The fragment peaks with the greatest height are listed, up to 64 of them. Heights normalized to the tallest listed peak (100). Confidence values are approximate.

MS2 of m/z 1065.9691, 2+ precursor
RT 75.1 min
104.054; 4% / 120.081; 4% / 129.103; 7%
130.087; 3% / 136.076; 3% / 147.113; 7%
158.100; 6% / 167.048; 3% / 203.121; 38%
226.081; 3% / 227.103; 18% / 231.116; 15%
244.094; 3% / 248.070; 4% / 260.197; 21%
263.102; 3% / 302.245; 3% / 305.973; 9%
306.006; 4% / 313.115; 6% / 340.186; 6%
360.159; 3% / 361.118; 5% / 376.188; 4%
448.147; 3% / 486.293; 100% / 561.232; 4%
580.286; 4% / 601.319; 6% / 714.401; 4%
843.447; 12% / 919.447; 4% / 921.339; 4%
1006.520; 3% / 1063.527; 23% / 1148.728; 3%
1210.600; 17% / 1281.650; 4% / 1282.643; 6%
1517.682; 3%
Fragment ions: 147.113: y1; 260.197: y2; 486.293: y4; 601.319: y5; 714.401: y6; 843.447: y7; 1063.527: y9; 1210.600: y10; 231.116: b2; 360.159: b3; 561.232: b5; 921.339: b8; 129.103: y1-H2O; 130.087: y1-NH3; 203.121: a2; 226.081: int EN-H2O; 227.103: int PE; 244.094: int EN; 248.070: int SC(cam); 340.186: int PEI; 361.118: int C(cam)EA; 448.147: int SC(cam)EA; 104.054: M immonium; 120.081: F immonium; 136.076: Y immonium
Proposed sequence: MVENSC(cam)EAFGYELDPEIK
Certainty: 99%
Modified residues: carbamidomethylation on C6
Calculated mass: 2129.9286 Da
Precursor mass error: -2.3 ppm
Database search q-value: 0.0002
Taxon: Clostridioides difficile
Measured neutral mass: 2129.924 Da

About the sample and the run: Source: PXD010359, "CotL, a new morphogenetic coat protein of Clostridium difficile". Sample: Clostridioides difficile 630. Recorded for this sample: strain: 630; material: spores; extract: total spore proteins, urea 8 M. Digestion of the proteins employed trypsin. Data were collected with HCD fragmentation on Q Exactive HF.